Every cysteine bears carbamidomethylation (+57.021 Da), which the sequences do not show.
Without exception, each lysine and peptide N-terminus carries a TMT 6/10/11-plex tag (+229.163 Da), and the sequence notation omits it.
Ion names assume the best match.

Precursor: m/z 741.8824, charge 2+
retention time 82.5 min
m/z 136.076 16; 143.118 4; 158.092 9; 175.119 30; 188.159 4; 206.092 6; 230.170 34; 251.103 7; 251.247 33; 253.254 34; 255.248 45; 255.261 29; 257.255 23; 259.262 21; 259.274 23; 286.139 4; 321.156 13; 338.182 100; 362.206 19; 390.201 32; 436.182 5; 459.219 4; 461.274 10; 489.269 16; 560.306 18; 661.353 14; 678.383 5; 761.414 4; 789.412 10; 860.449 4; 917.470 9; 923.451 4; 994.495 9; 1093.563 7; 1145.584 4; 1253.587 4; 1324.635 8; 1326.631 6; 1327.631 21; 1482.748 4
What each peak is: 136.076 (immonium Y), 158.092 (y1-NH3), 175.119 (y1), 230.170 (cleaved tag), 286.139 (int GID), 321.156 (y2-NH3), 338.182 (y2), 362.206 (a1), 390.201 (b1), 436.182 (y3-NH3), 461.274 (a2), 489.269 (b2), 560.306 (b3), 661.353 (b4), 761.414 (a5), 789.412 (b5), 860.449 (b6), 917.470 (b7), 923.451 (y8), 994.495 (y9), 1093.563 (y10), 1145.584 (b9), 1482.748 (p)
Assignment: CVATQAGIDYR
Estimated probability: 0.99
Chemical formula: C60[13C]4H104N17[15N]O20S
Theoretical neutral mass: 1481.7500 Da
Error: +0.2 ppm
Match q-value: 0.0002
Source protein: Mitochondrial import receptor subunit TOM40 (MGAL_10B074369, A0A8B6EVJ7)
Location: 157-167
Species: Mytilus galloprovincialis
Neutral mass: 1481.750 Da

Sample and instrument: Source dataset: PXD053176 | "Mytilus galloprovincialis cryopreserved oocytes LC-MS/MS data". Organism: Mytilus galloprovincialis. Protease for the digest: trypsin. Mass spectrometer: LTQ Orbitrap Elite.